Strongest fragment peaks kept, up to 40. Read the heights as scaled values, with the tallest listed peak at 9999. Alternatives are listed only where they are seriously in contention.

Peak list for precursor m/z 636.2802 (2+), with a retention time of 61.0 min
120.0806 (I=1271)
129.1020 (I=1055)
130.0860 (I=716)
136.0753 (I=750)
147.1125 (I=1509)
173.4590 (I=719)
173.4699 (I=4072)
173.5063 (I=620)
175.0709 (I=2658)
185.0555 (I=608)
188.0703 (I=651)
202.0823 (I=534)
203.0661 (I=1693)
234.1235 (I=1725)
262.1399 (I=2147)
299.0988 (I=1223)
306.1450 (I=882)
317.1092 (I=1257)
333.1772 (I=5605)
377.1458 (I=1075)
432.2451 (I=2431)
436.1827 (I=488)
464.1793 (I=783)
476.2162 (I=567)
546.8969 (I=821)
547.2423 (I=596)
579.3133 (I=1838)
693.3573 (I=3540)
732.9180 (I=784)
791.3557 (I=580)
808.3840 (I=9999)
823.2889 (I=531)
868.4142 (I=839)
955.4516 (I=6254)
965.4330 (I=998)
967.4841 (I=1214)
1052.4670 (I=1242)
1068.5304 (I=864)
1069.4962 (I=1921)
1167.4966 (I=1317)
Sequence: DSNFDNFVADK
Est. probability: 99%
Backbone bonds with an ion: 9 of 10
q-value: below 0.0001
Measured neutral mass: 1270.546 Da
Order not shown by the fragments: D1-S2
Annotated peaks:
147.1125,y1
262.1399,y2
333.1772,y3
432.2451,y4
579.3133,y5
693.3573,y6
808.3840,y7
955.4516,y8
1069.4962,y9
203.0661,b2
317.1092,b3
464.1793,b4
129.1020,y1-H2O
130.0860,y1-NH3
791.3557,y7-NH3
1052.4670,y9-NH3
185.0555,b2-H2O
299.0988,b3-H2O
823.2889,b7-NH3
175.0709,a2
436.1827,a4
202.0823,internal SN
377.1458,internal NFD
476.2162,internal DNFV
120.0806,immonium F

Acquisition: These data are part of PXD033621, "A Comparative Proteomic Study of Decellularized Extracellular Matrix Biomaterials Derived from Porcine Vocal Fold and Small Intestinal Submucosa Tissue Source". Material from Sus scrofa was analysed. The sample: material: vocal fold; treatment: decellularized. Proteolysis was carried out with trypsin. Note that the instrument was Orbitrap Fusion.